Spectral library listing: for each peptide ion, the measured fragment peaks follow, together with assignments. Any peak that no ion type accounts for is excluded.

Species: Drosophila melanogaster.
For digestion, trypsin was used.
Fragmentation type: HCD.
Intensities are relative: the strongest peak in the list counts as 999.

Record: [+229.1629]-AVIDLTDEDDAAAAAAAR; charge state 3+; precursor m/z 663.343
- (102.055 48) imm(E)
- (115.087 110) internal-AA-CO
- (143.082 156) internal-AA
- (158.093 134) y1-NH3
- (175.119 320) y1
- (187.071 53) internal-DA
- (187.144 42) internal-LT-CO
- (189.087 39) internal-TD-CO
- (197.129 35) internal-LT-H2O
- (199.071 95) internal-TD-H2O
- (201.123 42) internal-ID-CO
- (214.119 223) internal-AAA
- (215.139 58) internal-LT
- (217.082 158) internal-TD
- (227.066 80) internal-DE-H2O
- (229.119 42) internal-ID
- (229.130 97) y2-NH3
- (230.170 311) whole tag
- (231.061 54) internal-DD
- (245.077 127) internal-DE
- (246.156 41) y2
- (273.212 86) a1
- (285.156 139) internal-AAAA
- (300.167 65) y3-NH3
- (301.207 302) b1
- (302.098 47) internal-DDA
- (329.145 43) internal-DAAA
- (342.093 47) internal-DED-H2O
- (360.103 43) internal-DED
- (371.204 39) y4-NH3
- (372.281 105) a2
- (388.230 79) y4
- (400.275 429) b2
- (459.268 125) y5
- (485.365 35) a3
- (513.360 224) b3
- (530.304 184) y6
- (601.341 189) y7
- (628.387 999) b4
- (672.378 153) y8
- (741.471 160) b5
- (787.407 53) y9
- (842.520 38) b6
- (902.431 42) y10
- (957.544 44) b7
Confidence in the match: high

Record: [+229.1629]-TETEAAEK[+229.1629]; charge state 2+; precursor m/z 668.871
- (230.170 999) whole tag
- (284.124 22) internal-TEA-H2O
- (302.135 34) internal-TEA
- (303.223 153) a1
- (331.217 177) b1
- (376.275 189) y1
- (432.265 91) a2
- (442.250 37) b2-H2O
- (460.260 223) b2
- (505.318 70) y2
- (533.312 29) a3
- (561.309 84) b3
- (576.356 70) y3
- (647.392 69) y4
- (662.355 69) a4
- (690.351 216) b4
- (761.388 94) b5
- (832.425 60) b6
- (877.484 30) y6
- (961.468 26) b7
Confidence in the match: high

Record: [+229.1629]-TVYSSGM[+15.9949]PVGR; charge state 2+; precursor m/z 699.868
- (112.087 37) imm(R-NH3)
- (136.076 81) imm(Y)
- (158.093 41) y1-NH3
- (175.119 147) y1
- (215.114 27) y2-NH3
- (230.170 300) whole tag
- (232.141 34) y2
- (254.150 19) internal-PVG
- (303.223 66) a1
- (331.219 136) b1
- (402.292 75) a2
- (411.236 72) y4-NH3
- (428.263 78) y4
- (430.287 102) b2
- (511.300 19) y5-CH4SO
- (565.356 62) a3
- (568.321 36) y6-CH4SO
- (593.352 92) b3
- (655.354 35) y7-CH4SO
- (667.869 999) parent-CH4SO++
- (680.384 44) b4
- (739.420 33) a5
- (742.385 81) y8-CH4SO
- (767.414 38) b5
- (806.426 19) b6-H2O
- (824.437 183) b6
- (905.450 142) y9-CH4SO
- (907.474 135) b7-CH4SO
- (971.475 32) b7
- (1004.519 107) y10-CH4SO
- (1103.596 20) b9-CH4SO
Confidence in the match: high